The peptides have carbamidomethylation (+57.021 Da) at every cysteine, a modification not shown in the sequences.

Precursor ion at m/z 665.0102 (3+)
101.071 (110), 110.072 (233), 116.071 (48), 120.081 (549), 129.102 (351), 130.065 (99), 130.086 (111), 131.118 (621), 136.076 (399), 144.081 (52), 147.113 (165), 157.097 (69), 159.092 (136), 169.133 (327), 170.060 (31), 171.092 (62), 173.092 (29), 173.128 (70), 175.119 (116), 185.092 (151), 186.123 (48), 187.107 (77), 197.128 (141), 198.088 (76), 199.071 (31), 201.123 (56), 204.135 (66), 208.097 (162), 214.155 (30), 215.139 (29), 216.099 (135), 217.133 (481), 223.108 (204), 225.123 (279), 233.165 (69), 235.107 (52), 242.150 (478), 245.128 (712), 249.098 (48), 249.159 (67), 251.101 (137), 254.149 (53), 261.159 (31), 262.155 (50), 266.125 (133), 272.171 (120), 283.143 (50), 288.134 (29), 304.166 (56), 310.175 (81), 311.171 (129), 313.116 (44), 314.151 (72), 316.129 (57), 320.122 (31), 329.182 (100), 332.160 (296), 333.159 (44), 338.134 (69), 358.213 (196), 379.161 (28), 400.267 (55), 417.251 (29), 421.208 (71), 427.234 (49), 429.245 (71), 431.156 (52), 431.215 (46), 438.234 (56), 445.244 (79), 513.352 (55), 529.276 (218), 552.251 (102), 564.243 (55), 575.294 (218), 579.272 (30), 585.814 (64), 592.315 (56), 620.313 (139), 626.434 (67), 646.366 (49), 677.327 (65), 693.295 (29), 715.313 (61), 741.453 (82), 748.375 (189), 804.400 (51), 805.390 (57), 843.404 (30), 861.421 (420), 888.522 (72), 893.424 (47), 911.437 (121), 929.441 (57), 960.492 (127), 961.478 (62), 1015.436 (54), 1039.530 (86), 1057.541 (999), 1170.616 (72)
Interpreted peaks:
101.071,imm. Q
110.072,imm. H
120.081,imm. F
129.102,y(1)-H2O
130.086,y(1)-NH3
136.076,imm. Y
147.113,y(1)
214.155,a(2)
225.123,b(2)-NH3
242.150,b(2)
254.149,internal-PVG
310.175,y(2)
311.171,b(3)-H2O
314.151,internal-SPF-H2O
320.122,internal-SYS-H2O
329.182,b(3)
332.160,internal-SPF
338.134,internal-SYS
358.213,internal-PFL
379.161,internal-QSY
421.208,y(3)-NH3
431.215,y(7)++
438.234,y(3)
445.244,internal-SPFL
529.276,y(9)++
575.294,y(4)
579.272,b(5)
585.814,y(10)++
620.313,internal-PVGTQH
804.400,y(6)
805.390,b(7)-H2O
843.404,y(7)-H2O
861.421,y(7)
960.492,y(8)
1039.530,y(9)-H2O
1057.541,y(9)
1170.616,y(10)
Best hit: LQSYSPFLPVGTQHQYK - near certain
PTMs: none; Molecular formula: C93H137N23O26; Intensity explained: 50%; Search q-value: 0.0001; Protein: Mitochondrial oxaloacetate transporter (NCU07884, Q7SB09); Protein positions: 137-153; Precursor neutral mass: 1992.009 Da; Residues the ladder does not order: L1-Q2, Y4-S5, P6-F7, T12-Q13

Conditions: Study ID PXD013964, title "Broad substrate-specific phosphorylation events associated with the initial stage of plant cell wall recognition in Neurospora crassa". The sample was sourced from Neurospora crassa. Recorded for this sample: strain: FGSC 2489; genotype: wild type; medium: Vogel's salts, pre-grown on 2% sucrose; treatment: glucomannodextrins; dose: 2 mM; time: 2 minute. The proteins had been digested by trypsin. Measurements were performed with Q Exactive as the instrument.